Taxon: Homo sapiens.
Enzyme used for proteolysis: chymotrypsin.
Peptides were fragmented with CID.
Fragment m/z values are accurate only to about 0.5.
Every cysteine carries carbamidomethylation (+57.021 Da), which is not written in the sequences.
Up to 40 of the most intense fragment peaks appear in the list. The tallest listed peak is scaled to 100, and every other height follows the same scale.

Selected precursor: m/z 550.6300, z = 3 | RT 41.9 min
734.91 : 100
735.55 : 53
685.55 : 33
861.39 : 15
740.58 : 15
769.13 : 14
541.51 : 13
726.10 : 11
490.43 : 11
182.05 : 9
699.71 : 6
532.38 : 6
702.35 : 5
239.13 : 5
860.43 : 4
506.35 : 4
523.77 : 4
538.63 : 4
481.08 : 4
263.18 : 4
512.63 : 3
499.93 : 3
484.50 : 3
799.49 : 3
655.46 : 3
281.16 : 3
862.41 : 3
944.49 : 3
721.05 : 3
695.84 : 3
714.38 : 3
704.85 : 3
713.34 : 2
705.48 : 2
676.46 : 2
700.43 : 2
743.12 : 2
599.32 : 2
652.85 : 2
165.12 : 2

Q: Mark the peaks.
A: 182.05 (y1); 281.16 (y2); 655.46 (y12 2+); 704.85 (y13 2+); 740.58 (y14 2+); 769.13 (y15 2+); 599.32 (b6); 685.55 (b14 2+); 734.91 (b15 2+); 263.18 (y2-H2O); 726.10 (b15-H2O 2+); 490.43 (b15 3+ or y9 2+)

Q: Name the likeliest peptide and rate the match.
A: LGAVEEAKKEGGTVVY, probability 99%

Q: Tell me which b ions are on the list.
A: b6, b14 and b15.